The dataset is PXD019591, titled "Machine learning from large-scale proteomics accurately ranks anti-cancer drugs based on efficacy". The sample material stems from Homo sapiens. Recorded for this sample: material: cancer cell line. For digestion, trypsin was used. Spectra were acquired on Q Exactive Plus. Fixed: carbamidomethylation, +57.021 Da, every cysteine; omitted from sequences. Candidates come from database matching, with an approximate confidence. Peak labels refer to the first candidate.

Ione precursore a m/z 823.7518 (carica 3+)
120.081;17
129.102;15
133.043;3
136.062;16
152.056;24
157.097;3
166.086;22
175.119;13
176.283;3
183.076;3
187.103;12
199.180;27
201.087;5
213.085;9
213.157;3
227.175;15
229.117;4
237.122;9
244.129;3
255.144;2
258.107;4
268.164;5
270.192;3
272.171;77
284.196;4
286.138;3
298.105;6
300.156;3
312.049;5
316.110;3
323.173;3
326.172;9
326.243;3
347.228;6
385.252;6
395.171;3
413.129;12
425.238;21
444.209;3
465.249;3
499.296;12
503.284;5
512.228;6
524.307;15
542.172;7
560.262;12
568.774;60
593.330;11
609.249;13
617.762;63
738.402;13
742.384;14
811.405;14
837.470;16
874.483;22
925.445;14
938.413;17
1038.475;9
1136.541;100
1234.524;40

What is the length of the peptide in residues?
It contains 22 residues.

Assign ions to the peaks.
175.119 y1, 272.171 y2, 385.252 y3, 499.296 y4, 742.384 y6, 1234.524 y10, 617.762 y10(2+), 227.175 b2, 284.196 b3, 738.402 b7, 837.470 b8, 255.144 y2-NH3, 811.405 y7-H3PO4, 925.445 y8-H3PO4, 1136.541 y10-H3PO4, 568.774 y10-H3PO4(2+), 609.249 y10-NH3(2+), 199.180 a2, 213.085 int(PD), 213.157 int(LV), 229.117 int(DL), 300.156 int(IGE), 326.172 int(PDL), 425.238 int(PDLV), 524.307 int(PDLVV)

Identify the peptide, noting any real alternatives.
{"LIGEPDLVVSVIPNNS[Phospho]NENIPR": "99%"}

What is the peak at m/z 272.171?
The peak at m/z 272.171 belongs to y2, i.e. the last 2 residues (PR), charge 1+.

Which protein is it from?
RecQ-mediated genome instability protein 1 (RMI1, Q9H9A7), residues 210 to 231.

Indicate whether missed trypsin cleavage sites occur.
Zero.

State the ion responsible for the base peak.
The m/z 1136.541 peak is y10-H3PO4, meaning the last 10 residues (PNNSNENIPR), charge 1+ after loss of phosphoric acid.